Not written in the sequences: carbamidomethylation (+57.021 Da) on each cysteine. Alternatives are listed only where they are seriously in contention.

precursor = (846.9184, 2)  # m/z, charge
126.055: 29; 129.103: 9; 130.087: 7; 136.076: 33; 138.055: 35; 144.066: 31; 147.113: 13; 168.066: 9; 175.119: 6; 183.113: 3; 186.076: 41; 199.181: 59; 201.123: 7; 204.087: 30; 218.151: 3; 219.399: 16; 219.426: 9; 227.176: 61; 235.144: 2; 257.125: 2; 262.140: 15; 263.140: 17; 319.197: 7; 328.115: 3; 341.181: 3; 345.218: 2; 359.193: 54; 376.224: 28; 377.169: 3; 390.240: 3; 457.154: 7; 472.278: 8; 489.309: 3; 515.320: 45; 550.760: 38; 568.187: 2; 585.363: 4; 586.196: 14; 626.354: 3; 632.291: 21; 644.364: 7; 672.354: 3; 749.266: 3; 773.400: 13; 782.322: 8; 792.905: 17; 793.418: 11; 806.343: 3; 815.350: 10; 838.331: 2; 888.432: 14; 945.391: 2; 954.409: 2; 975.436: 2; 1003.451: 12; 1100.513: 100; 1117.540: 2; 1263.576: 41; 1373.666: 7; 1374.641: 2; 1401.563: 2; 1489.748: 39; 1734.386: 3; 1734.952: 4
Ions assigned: 1100.513 -> y10; 227.176 -> b2; 199.181 -> a2; 515.320 -> y5; 186.076 -> HexNAc-H2O oxonium; 1263.576 -> y11; 1489.748 -> Y0; 550.760 -> y10^2; 138.055 -> HexNAc fragment oxonium; 136.076 -> Imm-Y; 144.066 -> HexNAc fragment oxonium; 204.087 -> HexNAc oxonium; 632.291 -> y11^2; 586.196 -> int(PDDEE); 888.432 -> y8; 773.400 -> y7; 147.113 -> y1; 1003.451 -> y9; 168.066 -> HexNAc-2H2O oxonium; 129.103 -> y1-H2O; 457.154 -> int(PDDE); 644.364 -> y6; 130.087 -> y1-NH3; 319.197 -> y3; 201.123 -> y2-NH3; 390.240 -> b3; 328.115 -> int(PDD); 218.151 -> y2; 626.354 -> y6-H2O; 975.436 -> b8
Ranking:
#1 IIYPDDEEPVT[Glycan:O-HexNAc1]AK	highly likely
Modified residues: O-linked sugar of composition HexNAc1 on T11
Elemental formula: C75H117N15O29
Calculated monoisotopic mass: 1691.8142 Da
Error: +4.8 ppm
Share of listed intensity explained: 71%
Bond coverage: 10 of 12
Precursor neutral mass: 1691.822 Da
Residues the ladder does not order: P9-V10

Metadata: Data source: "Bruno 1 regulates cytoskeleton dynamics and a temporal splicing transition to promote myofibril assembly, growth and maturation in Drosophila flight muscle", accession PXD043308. Sample organism: Drosophila melanogaster. Experimental condition: material: flight muscle. Enzyme: trypsin. Peptides were fragmented with HCD and the spectra were recorded on Q Exactive HF.